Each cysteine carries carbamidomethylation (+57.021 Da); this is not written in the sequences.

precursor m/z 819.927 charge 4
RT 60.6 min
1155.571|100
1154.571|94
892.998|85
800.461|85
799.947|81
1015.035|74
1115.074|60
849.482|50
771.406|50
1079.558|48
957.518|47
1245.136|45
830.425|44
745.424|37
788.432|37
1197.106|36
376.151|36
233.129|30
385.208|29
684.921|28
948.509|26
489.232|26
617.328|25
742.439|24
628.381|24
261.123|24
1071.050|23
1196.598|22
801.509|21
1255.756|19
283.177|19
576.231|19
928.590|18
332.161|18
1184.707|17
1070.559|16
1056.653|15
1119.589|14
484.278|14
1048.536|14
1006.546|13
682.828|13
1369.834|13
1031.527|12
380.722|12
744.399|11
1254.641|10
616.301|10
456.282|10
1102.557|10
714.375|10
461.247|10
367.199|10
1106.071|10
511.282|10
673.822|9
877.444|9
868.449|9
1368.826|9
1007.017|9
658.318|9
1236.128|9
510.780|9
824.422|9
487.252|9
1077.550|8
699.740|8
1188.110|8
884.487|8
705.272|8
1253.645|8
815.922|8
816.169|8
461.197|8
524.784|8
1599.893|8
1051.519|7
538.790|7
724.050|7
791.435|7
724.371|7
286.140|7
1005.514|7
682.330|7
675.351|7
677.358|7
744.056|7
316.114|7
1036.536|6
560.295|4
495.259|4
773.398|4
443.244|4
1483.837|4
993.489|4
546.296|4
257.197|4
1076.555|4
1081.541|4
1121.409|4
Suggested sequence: [+43.0058]-KKPDYLPYAEDESVDDLAQQKPRSILSK
Estimated confidence: 98%
Modified residues: carbamylation on the N-terminus; Chemical formula: C144H230N38O49; Theoretical neutral mass: 3275.6674 Da; Explained intensity: 65%; Backbone bonds with an ion: 16 of 27; Taxon: Homo sapiens; Neutral mass: 3275.679 Da
Matched peaks:
233.129 internal-PY-CO
261.123 internal-PY
283.177 b2-NH3+
316.114 internal-AED
332.161 internal-PYA
376.151 internal-PDY
443.244 b7++
456.282 y8-NH3++
489.232 internal-PDYL
495.259 b4-NH3+
524.784 b8++
560.295 b9++
576.231 internal-PYAED
616.301 b10-NH3++
628.381 y11++
658.318 b5-NH3+
673.822 b11-NH3++
675.351 b5+
682.330 b11++
684.921 y12++
705.272 internal-PYAEDE
742.439 y13++
771.406 b6-NH3+
788.432 b6+
791.435 y14-NH3++
799.947 y14++
830.425 y22+++
849.482 y15++
868.449 b7-NH3+
884.487 y16-NH3++
892.998 y16++
928.590 y8+
948.509 y17-H2O++
957.518 y17++
1015.035 y18++
1031.527 b8-NH3+
1048.536 b8+
1056.653 y9+
1070.559 y19-H2O++
1071.050 y19-NH3++
1079.558 y19++
1102.557 b9-NH3+
1106.071 y20-H2O++
1115.074 y20++
1119.589 b9+
1184.707 y10+
1188.110 y21-NH3++
1196.598 y21++
1197.106 y21++ 13C
1236.128 y22-H2O++
1245.136 y22++
1255.756 y11+
1368.826 y12+
1369.834 y12+ 13C
1483.837 y13+

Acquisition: Sample: Homo sapiens. Sample details: strain: U2OS; treatment: hydroxyurea; time: 2 h; extract: His10-SUMO-2 conjugate purification (denaturing). The protein sample was treated with trypsin for digestion. The data were collected using HCD fragmentation.